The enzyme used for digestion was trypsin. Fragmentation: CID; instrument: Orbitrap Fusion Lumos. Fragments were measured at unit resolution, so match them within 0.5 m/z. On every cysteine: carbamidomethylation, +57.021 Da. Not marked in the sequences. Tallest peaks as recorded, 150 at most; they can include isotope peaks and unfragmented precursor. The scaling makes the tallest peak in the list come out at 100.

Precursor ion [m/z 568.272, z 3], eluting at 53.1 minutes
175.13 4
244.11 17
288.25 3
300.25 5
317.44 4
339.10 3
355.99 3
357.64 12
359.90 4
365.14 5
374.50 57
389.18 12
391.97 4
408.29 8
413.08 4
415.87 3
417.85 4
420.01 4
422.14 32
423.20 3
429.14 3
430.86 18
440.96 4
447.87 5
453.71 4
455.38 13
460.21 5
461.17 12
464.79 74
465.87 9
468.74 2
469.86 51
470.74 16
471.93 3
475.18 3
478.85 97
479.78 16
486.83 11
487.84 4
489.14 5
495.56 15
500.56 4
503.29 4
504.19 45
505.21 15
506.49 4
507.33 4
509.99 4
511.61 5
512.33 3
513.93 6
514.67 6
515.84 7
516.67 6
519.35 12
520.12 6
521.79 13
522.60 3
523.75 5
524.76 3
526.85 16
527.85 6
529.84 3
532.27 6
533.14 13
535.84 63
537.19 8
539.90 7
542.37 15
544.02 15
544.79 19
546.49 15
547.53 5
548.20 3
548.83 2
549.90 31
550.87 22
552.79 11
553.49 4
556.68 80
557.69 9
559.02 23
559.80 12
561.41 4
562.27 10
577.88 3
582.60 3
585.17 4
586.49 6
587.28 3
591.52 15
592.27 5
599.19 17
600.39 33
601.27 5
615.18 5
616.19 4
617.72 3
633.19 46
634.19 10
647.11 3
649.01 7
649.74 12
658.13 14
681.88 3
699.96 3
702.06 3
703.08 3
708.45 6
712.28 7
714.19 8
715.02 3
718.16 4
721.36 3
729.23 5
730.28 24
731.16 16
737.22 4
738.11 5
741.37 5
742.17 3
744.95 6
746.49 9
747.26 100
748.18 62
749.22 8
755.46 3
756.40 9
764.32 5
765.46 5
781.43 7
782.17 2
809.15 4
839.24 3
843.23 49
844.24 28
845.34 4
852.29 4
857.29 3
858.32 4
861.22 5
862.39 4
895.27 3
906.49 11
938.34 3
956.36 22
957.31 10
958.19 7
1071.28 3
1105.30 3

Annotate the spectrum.
389.18 (y3 +TLR), 504.19 (y4 +D), 633.19 (y5 +E), 747.26 (y6 +N), 430.86 (y7²⁺ +I), 495.56 (y8²⁺ +E), 552.79 (y9²⁺ +D), 519.35 (y13³⁺), 599.19 (b5), 714.19 (b6 +D), 357.64 (b6²⁺), 843.23 (b7 +E), 422.14 (b7²⁺), 956.36 (b8 +I), 478.85 (b8²⁺), 535.84 (b9²⁺ +N), 600.39 (b10²⁺ +E), 615.18 (y5-H2O), 729.23 (y6-H2O), 730.28 (y6-NH3), 469.86 (b8-H2O²⁺), 526.85 (b9-H2O²⁺), 562.27 (precursor-H2O³⁺), 505.21 (y4+i), 634.19 (y5+i), 715.02 (b6+i), 748.18 (y6+i), 844.24 (b7+i), 957.31 (b8+i)

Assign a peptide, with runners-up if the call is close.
{"FHNTVDEINEDTLR": "99%"}